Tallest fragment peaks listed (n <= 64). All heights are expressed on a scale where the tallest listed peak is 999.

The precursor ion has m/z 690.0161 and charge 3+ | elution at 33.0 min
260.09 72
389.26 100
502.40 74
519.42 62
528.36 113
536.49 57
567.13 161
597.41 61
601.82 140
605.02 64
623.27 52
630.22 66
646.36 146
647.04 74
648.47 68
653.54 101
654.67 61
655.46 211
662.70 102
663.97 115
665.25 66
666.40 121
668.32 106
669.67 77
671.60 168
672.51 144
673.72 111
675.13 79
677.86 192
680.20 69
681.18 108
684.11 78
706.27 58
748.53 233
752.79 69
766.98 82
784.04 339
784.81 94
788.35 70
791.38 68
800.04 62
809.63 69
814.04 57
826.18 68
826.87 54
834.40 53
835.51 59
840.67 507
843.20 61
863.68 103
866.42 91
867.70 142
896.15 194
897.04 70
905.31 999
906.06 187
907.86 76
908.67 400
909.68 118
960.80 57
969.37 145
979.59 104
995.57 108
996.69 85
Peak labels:
905.31 y16++
840.67 y15++ or b15++
784.04 y14++
748.53 y13++
567.13 y10++
969.37 y17++
601.82 b10++
528.36 b9-H2O++
995.57 y9
389.26 y3 or b3
866.42 y8
996.69 y9 M+1
766.98 b14++
502.40 b4
260.09 b2
809.63 y7
791.38 y7-H2O
630.22 b11++
536.49 y4
623.27 y11++
Best hit: MKEIASYIHEGAMAFLTR (confidence 99%)
Modifications: none | Elemental formula: C92H146N24O26S2 | Calculated monoisotopic mass: 2067.0282 Da | Precursor error: -0.8 ppm | Matched intensity: 44% | Bonds covered: 10 of 17 | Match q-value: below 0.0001 | Measured neutral mass: 2067.026 Da

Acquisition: In terms of species, the sample is from Eubacterium limosum. Sample conditions: strain: ATCC 8486; material: cells; medium: defined medium with 50 mM proline betaine; treatment: growth substrate proline betaine. Digestion of the proteins employed trypsin. Measured on Orbitrap Fusion. Fragment tolerance: 0.5 m/z.